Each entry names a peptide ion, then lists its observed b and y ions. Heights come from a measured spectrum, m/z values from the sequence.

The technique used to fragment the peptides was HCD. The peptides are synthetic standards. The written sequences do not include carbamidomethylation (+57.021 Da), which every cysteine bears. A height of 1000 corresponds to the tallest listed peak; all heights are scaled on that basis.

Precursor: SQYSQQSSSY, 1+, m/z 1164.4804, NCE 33
(182.0812 30) [y1] | (216.0979 1000) [b2] | (269.1132 70) [y2] | (356.1452 20) [y3] | (379.1612 440) [b3] | (443.1772 10) [y4]
(466.1932 140) [b4] | (571.2358 60) [y5] | (594.2518 130) [b5] | (699.2944 10) [y6] | (722.3104 70) [b6] | (809.3424 30) [b7]

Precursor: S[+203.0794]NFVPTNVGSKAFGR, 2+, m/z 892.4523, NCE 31
(379.2088 20) [y3] | (450.2459 20) [y4] | (468.2565 20) [y9^2] | (567.3067 410) [y11^2] | (578.3409 10) [y5] | (616.8409 90) [y12^2]
(665.3729 10) [y6] | (690.3751 40) [y13^2] | (722.3944 90) [y7] | (821.4628 30) [y8] | (935.5057 30) [y9] | (1036.5535 30) [y10]
(1133.6062 1000) [y11] | (1232.6746 50) [y12]

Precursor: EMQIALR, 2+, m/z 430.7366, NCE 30
(175.1190 380) [y1] | (261.0904 30) [b2] | (288.2030 240) [y2] | (300.6950 10) [y5^2] | (359.2401 1000) [y3] | (366.2153 10) [y6^2]
(389.1489 30) [b3] | (472.3242 770) [y4] | (600.3828 670) [y5] | (731.4233 40) [y6]

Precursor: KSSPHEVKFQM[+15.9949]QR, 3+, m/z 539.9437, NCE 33
(175.1190 132) [y1] | (216.1343 59) [b2] | (269.1426 44) [b5^2] | (303.1663 59) [b3] | (333.6639 147) [b6^2] | (363.1736 29) [y5^2]
(383.1981 59) [b7^2] | (427.2211 103) [y6^2] | (447.2456 59) [b8^2] | (450.2129 88) [y3] | (476.7553 132) [y7^2] | (520.7798 44) [b9^2]
(537.2780 88) [b5] | (541.2766 74) [y8^2] | (578.2715 132) [y4] | (609.8060 294) [y9^2] | (658.3324 500) [y10^2] | (666.3206 88) [b6]
(701.8484 206) [y11^2] | (725.3399 309) [y5] | (745.3644 1000) [y12^2] | (765.3890 103) [b7] | (853.4349 147) [y6] | (952.5033 88) [y7]
(1081.5459 59) [y8]